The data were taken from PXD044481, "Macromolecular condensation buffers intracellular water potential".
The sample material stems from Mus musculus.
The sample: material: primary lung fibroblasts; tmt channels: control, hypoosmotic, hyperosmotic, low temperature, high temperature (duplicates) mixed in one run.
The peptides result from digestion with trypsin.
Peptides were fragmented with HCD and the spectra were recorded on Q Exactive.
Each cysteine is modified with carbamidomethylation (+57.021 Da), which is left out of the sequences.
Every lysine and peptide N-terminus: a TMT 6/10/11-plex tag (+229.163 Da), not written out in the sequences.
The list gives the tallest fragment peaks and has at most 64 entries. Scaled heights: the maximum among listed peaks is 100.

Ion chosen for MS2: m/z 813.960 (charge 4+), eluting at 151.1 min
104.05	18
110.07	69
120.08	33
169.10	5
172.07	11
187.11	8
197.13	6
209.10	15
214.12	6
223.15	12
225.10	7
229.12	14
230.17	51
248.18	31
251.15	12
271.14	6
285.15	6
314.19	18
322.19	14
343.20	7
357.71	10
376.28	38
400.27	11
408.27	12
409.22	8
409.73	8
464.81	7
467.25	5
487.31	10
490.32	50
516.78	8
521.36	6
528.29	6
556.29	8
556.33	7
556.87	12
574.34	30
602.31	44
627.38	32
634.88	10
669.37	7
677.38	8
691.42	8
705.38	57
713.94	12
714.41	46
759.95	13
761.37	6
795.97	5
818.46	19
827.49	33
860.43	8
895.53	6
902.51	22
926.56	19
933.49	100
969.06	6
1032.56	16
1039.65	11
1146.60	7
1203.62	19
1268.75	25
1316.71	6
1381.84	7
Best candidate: GISSMLDVNGLFSLAHITQLVLSHNK
Assignment confidence: 0.99
Runners-up: none close
Modified residues: only the fixed ones
Monoisotopic mass: 3251.8106 Da
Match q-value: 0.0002
Source protein: Ras suppressor protein 1 (Rsu1, Q01730)
Order taken from the database: G1-I2, S13-A15, T18-Q19
Peak identities:
104.05	18 <M immonium>
110.07	69 <H immonium>
120.08	33 <F immonium>
169.10	5 <unknown>
172.07	11 <internal-NG>
187.11	8 <unknown>
197.13	6 <unknown>
209.10	15 <internal-AH>
214.12	6 <internal-VN>
223.15	12 <internal-HI-CO>
225.10	7 <internal-SH>
229.12	14 <internal-LD>
230.17	51 <tag ion>
248.18	31 <unknown>
251.15	12 <internal-HI>
271.14	6 <internal-VNG>
285.15	6 <internal-NGL>
314.19	18 <y3++>
322.19	14 <internal-LAH>
343.20	7 <internal-ITQ>
357.71	10 <y4++>
376.28	38 <y1>
400.27	11 <b2>
408.27	12 <unknown>
409.22	8 <internal-SLAH>
409.73	8 <unknown>
464.81	7 <unknown>
467.25	5 <unknown>
487.31	10 <b3>
490.32	50 <y2>
516.78	8 <unknown>
521.36	6 <unknown>
528.29	6 <unknown>
556.29	8 <unknown>
556.33	7 <b4-H2O>
556.87	12 <unknown>
574.34	30 <b4>
602.31	44 <unknown>
627.38	32 <y3>
634.88	10 <y9++>
669.37	7 <unknown>
677.38	8 <a5>
691.42	8 <y10++>
705.38	57 <b5>
713.94	12 <unknown>
714.41	46 <y4>
759.95	13 <y11++>
761.37	6 <unknown>
795.97	5 <unknown>
818.46	19 <b6>
827.49	33 <y5>
860.43	8 <unknown>
895.53	6 <y14++>
902.51	22 <unknown>
926.56	19 <y6>
933.49	100 <b7>
969.06	6 <y15++>
1032.56	16 <b8>
1039.65	11 <y7>
1146.60	7 <b9>
1203.62	19 <b10>
1268.75	25 <y9>
1316.71	6 <b11>
1381.84	7 <y10>